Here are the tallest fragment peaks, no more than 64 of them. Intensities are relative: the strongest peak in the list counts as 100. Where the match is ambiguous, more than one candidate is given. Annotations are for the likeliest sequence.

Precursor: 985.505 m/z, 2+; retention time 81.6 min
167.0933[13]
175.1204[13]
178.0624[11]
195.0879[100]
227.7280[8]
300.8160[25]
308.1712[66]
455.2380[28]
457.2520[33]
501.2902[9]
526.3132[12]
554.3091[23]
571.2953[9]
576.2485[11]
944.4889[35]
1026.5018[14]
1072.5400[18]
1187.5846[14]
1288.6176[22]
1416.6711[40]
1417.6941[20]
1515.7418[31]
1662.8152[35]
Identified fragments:
- y1, 175.1204
- y4, 457.2520
- y5, 571.2953
- y8, 944.4889
- y9, 1072.5400
- y10, 1187.5846
- y11, 1288.6176
- y12, 1416.6711
- y13, 1515.7418
- y14, 1662.8152
- b2, 195.0879
- b3, 308.1712
- b4, 455.2380
- b5, 554.3091
- b9, 1026.5018
- a2, 167.0933
- a5, 526.3132
Proposed peptides: {"GHIFVQTDQPIYNPGQR": 0.90}
Elemental formula: C88H132N26O26
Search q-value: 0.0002
Order not shown by the fragments: G1-H2, P10-Y12, P14-Q16

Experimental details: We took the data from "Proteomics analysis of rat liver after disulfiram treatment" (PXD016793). The origin of the sample is Rattus norvegicus. Liver homogenized in sodium deoxycholate buffer, reduced/alkylated (TCEP, chloroacetamide), trypsin digested, SDB-RPS StageTip cleanup; nanoLC C18 120 min gradient, Q Exactive HF-X DDA top20 HCD positive mode; MaxQuant LFQ. Sample conditions: strain: Sprague-Dawley; material: liver; treatment: disulfiram; dose: 100 mg/kg body weight; medium: standard diet; time: 12 weeks. Digest: trypsin. The experiment used HCD for fragmentation.